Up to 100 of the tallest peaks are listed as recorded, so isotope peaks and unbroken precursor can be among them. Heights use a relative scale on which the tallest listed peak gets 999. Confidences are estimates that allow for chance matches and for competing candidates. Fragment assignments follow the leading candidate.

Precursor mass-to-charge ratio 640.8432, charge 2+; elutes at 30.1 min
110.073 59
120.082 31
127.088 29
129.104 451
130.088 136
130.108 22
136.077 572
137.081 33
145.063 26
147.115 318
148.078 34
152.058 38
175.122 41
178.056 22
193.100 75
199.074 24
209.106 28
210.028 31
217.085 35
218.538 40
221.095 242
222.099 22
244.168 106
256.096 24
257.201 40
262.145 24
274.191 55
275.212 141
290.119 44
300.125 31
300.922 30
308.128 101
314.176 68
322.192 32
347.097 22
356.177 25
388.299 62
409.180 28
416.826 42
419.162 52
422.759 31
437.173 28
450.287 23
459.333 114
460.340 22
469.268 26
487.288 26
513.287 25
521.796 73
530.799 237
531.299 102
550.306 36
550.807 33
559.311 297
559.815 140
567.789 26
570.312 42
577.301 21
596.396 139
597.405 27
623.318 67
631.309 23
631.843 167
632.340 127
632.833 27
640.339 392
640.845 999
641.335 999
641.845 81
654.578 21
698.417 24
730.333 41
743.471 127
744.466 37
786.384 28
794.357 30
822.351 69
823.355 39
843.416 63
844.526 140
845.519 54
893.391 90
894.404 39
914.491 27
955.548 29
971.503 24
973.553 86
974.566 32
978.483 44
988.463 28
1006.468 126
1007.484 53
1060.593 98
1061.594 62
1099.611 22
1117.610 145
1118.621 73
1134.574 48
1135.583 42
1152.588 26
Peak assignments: 640.845 p^2, 136.077 imm Y, 129.104 y(1)-H2O, 147.115 y(1), 559.311 y(10)^2, 221.095 b(2), 530.799 y(9)^2, 631.843 p-H2O^2, 1117.610 y(10), 275.212 y(2), 559.815 y(10)^2 13C, 596.396 y(5), 130.088 y(1)-NH3, 743.471 y(6), 632.340 p-H2O^2 13C, 1006.468 b(9), 459.333 y(4), 531.299 y(9)^2 13C, 308.128 b(3), 1060.593 y(9), 893.391 b(8), 973.553 y(8), 193.100 a(2), 1118.621 y(10) 13C, 521.796 y(9)-H2O^2, 822.351 b(7), 388.299 y(3), 1061.594 y(9) 13C, 110.073 imm H, 419.162 b(4)-H2O, 1134.574 b(10), 978.483 a(9), 290.119 b(3)-H2O, 1135.583 b(10) 13C, 257.201 y(2)-H2O, 823.355 b(7) 13C, 550.306 y(10)-H2O^2, 217.085 int. SE, 550.807 y(10)-H2O^2 13C, 137.081 imm Y 13C, 322.192 int. HAL, 422.759 y(7)^2, 120.082 imm F, 794.357 a(7), 955.548 y(8)-H2O, 437.173 b(4), 209.106 int. HA, 409.180 a(4), 988.463 b(9)-H2O, 597.405 y(5) 13C, 145.063 int. GS, 487.288 y(8)^2, 567.789 b(10)^2, 356.177 int. FHA, 199.074 int. SE-H2O, 450.287 int. HALK, 1099.611 y(10)-H2O, 130.108 y(1)-H2O 13C, 222.099 b(2) 13C, 460.340 y(4) 13C
Candidate peptides:
* YGSETFHALKK	near certain, 99%
Mods: none | Monoisotopic mass: 1279.6561 Da | Mass error: +12.3 ppm | Backbone bonds with an ion: 10 of 10 | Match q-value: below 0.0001 | Neutral mass: 1279.672 Da

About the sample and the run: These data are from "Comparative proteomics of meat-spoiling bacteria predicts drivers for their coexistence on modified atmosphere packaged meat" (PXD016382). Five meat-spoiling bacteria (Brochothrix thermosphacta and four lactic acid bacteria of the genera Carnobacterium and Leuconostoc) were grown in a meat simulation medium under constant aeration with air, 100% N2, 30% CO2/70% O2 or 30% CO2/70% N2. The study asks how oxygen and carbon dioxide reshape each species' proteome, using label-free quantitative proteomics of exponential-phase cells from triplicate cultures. Experimental condition: material: bacterial cells; medium: meat simulation medium; time: exponential growth phase. Cleavage enzyme: trypsin. Spectra from Q Exactive HF-X, fragmentation method HCD.